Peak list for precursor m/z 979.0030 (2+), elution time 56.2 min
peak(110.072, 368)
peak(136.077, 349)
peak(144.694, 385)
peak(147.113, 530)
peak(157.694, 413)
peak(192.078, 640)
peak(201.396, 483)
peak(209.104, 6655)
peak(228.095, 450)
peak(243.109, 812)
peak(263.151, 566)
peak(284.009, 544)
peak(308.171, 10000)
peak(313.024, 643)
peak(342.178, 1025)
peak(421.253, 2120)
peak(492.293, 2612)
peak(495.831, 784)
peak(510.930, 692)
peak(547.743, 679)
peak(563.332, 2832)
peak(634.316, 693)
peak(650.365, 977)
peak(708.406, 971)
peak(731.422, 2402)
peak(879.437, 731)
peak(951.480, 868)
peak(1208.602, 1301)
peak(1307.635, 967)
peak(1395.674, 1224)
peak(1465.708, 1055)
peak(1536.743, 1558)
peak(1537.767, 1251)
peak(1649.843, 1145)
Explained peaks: 147.11 -> y_1, 951.48 -> y_8, 1208.60 -> y_10, 1465.71 -> y_13, 1536.74 -> y_14, 1649.84 -> y_15, 209.10 -> b_2, 308.17 -> b_3, 421.25 -> b_4, 492.29 -> b_5, 563.33 -> b_6, 650.37 -> b_7, 1307.64 -> b_13, 731.42 -> b_8-H2O, 110.07 -> imm H
Possible sequences:
* AHVLAASVEQATENFLEK (fair, 70%)
* AHVLAASVEQATQN[+0.9840]FLEK (speculative, 10%)
* AHVLAASVEQATQ[+0.9840]NFLEK (speculative, 10%)
Observed mass: 1955.991 Da

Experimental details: Organism(s): Homo sapiens. Proteolytic enzyme: trypsin. Peptide fragmentation: HCD.